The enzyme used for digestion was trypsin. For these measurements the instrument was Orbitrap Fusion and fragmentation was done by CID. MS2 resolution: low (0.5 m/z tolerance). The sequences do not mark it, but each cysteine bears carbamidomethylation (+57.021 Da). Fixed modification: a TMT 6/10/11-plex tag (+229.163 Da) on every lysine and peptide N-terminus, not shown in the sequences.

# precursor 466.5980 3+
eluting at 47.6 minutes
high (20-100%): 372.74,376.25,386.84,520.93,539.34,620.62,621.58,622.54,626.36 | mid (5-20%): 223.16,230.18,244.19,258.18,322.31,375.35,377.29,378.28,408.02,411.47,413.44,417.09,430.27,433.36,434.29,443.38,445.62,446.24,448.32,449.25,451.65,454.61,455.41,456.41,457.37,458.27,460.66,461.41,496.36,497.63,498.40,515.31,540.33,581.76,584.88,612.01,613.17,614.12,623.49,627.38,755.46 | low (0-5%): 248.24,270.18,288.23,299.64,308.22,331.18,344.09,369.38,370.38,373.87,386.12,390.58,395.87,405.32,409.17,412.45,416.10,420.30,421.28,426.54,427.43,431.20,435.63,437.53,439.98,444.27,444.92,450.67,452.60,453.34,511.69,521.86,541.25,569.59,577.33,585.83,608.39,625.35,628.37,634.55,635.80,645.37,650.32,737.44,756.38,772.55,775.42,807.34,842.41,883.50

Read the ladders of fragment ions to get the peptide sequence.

Precursor m/z 466.5980, charge 3+, neutral mass 1396.772 Da.

y series (read from the C-terminus; start 19.018, water plus a proton):
y1 376.25: +357.23 = K(+229.16)
y2 539.34: +163.09 = Y
y3 626.36: +87.02 = S
y4 755.46: +129.10 = E
y5 883.50: +128.04 = Q
From the last y ion up to MH+: 514.28 = a gap (could be E + R, or V + W, after taking off the terminal +229.16, in either order)

We read the b series from the N-terminus, starting from a proton (1.007):
b2 515.31: +514.30 = a gap (could be E + R, or V + W, after taking off the terminal +229.16, in either order)
b4 772.55: +257.24 = a gap (could be A + W, or C(+57.02) + P, or E + Q, or R + T, in either order)
Remainder from the last b ion to MH+ minus water: 607.22 = a gap of unknown composition

From these steps alone: [514.30 Da]QESYK.

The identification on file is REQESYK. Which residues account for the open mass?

(tmt)-RE accounts for the 514.30 gap (calc. 514.307).
Whole peptide: calculated 1396.772 Da, measured 1396.772.

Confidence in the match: 0.99
Fragment ions:
- 376.25: y1
- 539.34: y2
- 626.36: y3
- 755.46: y4
- 883.50: y5
- 515.31: b2
- 258.18: b2++
- 772.55: b4
- 386.84: b4++
- 430.27: b5++
- 433.36: y5-H2O++
- 460.66: p-H2O+++
- 377.29: y1 M+1
- 540.33: y2 M+1
- 627.38: y3 M+1
- 756.38: y4 M+1